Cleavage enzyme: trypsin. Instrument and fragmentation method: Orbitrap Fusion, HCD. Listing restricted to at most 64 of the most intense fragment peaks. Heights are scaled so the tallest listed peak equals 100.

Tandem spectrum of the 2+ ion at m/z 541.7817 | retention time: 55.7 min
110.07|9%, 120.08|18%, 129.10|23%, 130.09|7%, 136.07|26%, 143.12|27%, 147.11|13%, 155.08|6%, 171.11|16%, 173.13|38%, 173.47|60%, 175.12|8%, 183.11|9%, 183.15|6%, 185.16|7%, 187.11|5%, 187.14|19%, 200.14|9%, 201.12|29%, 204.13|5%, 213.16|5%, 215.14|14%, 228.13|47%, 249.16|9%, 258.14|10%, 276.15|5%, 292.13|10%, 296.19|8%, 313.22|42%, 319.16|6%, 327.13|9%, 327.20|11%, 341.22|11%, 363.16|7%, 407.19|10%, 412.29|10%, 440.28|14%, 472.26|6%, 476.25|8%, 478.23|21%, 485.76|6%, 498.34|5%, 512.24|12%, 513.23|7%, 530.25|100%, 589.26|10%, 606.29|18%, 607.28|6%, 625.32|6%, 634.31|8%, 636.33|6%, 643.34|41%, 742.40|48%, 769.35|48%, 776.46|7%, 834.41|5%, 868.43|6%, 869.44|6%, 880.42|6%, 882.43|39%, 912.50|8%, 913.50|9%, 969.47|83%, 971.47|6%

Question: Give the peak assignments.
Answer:
y1: 147.11
y2: 276.15
y3: 407.19
y4: 478.23
y5: 606.29
y6: 769.35
y7: 882.43
y8: 969.47
b2: 201.12
y1-H2O: 129.10
y1-NH3: 130.09
y2-H2O: 258.14
y5-NH3: 589.26
b2-H2O: 183.11
b3-H2O: 296.19
a2: 173.13
int YQA: 363.16
immonium Y: 136.07

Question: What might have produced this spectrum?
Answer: ISLYQAMEK
Match probability: 0.99
Probably co-isolated: LGGIVLPNDGK/2 at m/z 541.81, with b2 171.11, y2 204.13, b3 228.13, y3 319.16, b4 341.22, b5 440.28, y5 530.25, y6 643.34, y7 742.40